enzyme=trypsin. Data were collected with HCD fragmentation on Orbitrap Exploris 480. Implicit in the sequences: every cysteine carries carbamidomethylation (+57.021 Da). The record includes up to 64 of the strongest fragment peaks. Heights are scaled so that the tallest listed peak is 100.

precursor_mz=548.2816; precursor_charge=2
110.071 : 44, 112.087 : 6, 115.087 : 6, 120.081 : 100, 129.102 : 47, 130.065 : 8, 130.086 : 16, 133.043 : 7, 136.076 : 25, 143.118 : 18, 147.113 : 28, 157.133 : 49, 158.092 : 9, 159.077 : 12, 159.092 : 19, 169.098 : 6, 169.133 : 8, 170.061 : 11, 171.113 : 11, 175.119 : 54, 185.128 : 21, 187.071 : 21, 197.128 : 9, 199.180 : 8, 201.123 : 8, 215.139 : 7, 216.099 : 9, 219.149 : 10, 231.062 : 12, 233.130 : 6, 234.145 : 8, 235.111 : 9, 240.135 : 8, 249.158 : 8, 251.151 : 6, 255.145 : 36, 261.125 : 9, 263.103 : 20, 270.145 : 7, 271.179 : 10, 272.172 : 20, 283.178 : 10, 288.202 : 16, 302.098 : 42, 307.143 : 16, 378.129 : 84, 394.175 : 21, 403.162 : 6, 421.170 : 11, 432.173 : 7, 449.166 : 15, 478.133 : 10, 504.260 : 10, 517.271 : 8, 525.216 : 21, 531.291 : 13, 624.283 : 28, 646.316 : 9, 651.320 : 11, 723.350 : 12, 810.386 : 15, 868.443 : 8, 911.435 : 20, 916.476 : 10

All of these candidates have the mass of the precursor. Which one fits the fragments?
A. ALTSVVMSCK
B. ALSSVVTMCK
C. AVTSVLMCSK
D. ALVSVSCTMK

A
In terms of matched b and y ions, the counts are 9 for A, 4 for B, 5 for C and 3 for D.

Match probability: 0.99
Ion assignments: 157.13 [a2] | 129.10 [y1-H2O] | 147.11 [y1] | 624.28 [y5] | 525.22 [y4] | 185.13 [b2] | 394.18 [y3] | 911.44 [y8] | 130.09 [y1-NH3] | 307.14 [y2] | 810.39 [y7] | 723.35 [y6] | 133.04 [Imm-C(cam)]